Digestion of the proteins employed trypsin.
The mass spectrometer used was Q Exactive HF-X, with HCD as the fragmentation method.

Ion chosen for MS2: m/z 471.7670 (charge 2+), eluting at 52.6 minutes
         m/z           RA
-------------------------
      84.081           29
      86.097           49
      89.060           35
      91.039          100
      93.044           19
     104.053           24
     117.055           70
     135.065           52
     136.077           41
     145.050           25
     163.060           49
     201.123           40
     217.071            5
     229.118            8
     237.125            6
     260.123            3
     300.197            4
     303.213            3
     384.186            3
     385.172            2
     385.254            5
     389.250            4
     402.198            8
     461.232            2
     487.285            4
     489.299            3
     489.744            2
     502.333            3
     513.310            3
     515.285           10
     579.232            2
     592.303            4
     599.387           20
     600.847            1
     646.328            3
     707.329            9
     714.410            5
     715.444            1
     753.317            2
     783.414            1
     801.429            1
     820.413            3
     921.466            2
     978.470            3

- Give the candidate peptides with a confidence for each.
  DIDPIITR
Confidence: confident

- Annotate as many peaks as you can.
  86.10: imm L/I; 201.12: a2; 599.39: y5; 229.12: b2; 714.41: y6; 300.20: y5^2+; 389.25: y3; 502.33: y4
Likely also present: KGTDIMYTGTLDCWRK, 4+, precursor 472.73. Ions: 303.21: y2; 402.20: b4; 515.29: b5; 592.30: y4; 707.33: y5; 820.41: y6; 921.47: y7